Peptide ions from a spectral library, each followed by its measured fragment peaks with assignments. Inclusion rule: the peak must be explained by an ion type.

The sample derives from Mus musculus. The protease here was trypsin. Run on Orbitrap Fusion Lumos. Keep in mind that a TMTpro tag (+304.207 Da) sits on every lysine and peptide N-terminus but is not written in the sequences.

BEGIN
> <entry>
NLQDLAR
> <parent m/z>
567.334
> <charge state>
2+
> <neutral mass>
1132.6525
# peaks
    112.0869	63 imm. R-NH3
    158.0921	158 y1-NH3
    175.1188	904 y1
    229.1293	126 y2-NH3
    244.0925	70 int. QD
    246.1559	95 y2
    305.2139	227 tag ion
    342.2127	54 y3-NH3
    357.1761	72 int. LQD
    359.2396	999 y3
    419.2564	240 b1
    457.2404	77 y4-NH3
    474.2668	103 y4
    532.3406	180 b2
    602.3235	49 y5
    660.3984	128 b3
    715.4069	85 y6
    758.3983	62 b4-NH3
    775.4250	879 b4
    888.5084	147 b5
END
Match confidence: high

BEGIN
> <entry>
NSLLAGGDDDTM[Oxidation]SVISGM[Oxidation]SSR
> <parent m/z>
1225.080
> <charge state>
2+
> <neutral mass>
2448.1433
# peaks
    175.1189	244 y1
    262.1505	161 y2
    305.2137	373 tag ion
    349.1835	171 y3
    419.2577	323 b1
    478.2982	178 a2
    506.2905	591 b2
    553.2453	200 y5
    591.3802	296 a3
    601.3645	283 b3-H2O
    619.3748	999 b3
    732.4586	798 b4
    803.4976	394 b5
    1032.5645	387 b8
    1119.5972	208 a9
    1123.5442	168 y11-CH4SO
    1147.5945	264 b9
    1582.6766	176 y16-CH4SO
END
Match confidence: high

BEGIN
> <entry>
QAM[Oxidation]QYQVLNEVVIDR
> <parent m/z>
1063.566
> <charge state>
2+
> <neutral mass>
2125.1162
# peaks
    136.0753	83 imm. Y
    175.1186	999 y1
    273.1192	123 y2-NH3
    290.1454	81 y2
    305.2138	367 tag ion
    343.1585	81 int. NEV
    357.1764	94 int. LNE
    386.2020	94 y3-NH3
    403.2294	185 y3
    405.2778	299 a1
    433.2726	882 b1
    476.3131	87 a2
    502.2969	267 y4
    504.3107	396 b2
    587.3463	176 b3-CH4SO
    601.3666	336 y5
    651.3450	167 b3
    715.4045	244 b4-CH4SO
    730.4054	116 y6
    779.4053	98 b4
    827.4240	100 y7-NH3
    844.4512	212 y7
    878.4682	202 b5-CH4SO
    942.4614	95 b5
    957.5347	311 y8
    1006.5262	353 b6-CH4SO
    1056.5938	186 y9
    1070.5264	186 b6
    1105.5927	317 b7-CH4SO
    1169.5897	145 b7
    1184.6543	262 y10
    1218.6797	89 b8-CH4SO
    1332.7170	123 b9-CH4SO
    1347.7273	307 y11
    1458.7643	106 y12-NH3
    1475.7814	331 y12
    1558.8163	277 y13-CH4SO
    1629.8529	408 y14-CH4SO
END
Match confidence: high

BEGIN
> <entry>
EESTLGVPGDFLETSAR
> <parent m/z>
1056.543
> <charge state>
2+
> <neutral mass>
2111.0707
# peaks
    158.0916	27 y1-NH3
    175.1182	146 y1
    246.1547	39 y2
    270.1075	47 int. PGD
    305.2133	85 tag ion
    333.1865	34 y3
    406.2611	49 a1
    417.1753	52 int. PGDF
    434.2319	125 y4
    434.2561	214 b1
    535.3027	62 a2
    563.2968	185 b2
    650.3296	147 b3
    659.3017	53 int. PGDFLE
    676.3610	40 y6
    723.3805	61 a4
    733.3661	79 b4-H2O
    751.3762	221 b4
    823.4283	803 y7
    836.4641	41 a5
    846.4503	54 b5-H2O
    864.4609	187 b5
    903.4761	27 b6-H2O
    921.4805	596 b6
    938.4529	27 y8
    995.4759	34 y9
    1002.5430	26 b7-H2O
    1020.5498	584 b7
    1074.5128	48 y10-H2O
    1092.5273	999 y10
    1191.5938	77 y11
    1248.6166	256 y12
    1289.6516	81 b10
    1361.7019	157 y13
    1462.7504	137 y14
END
Match confidence: high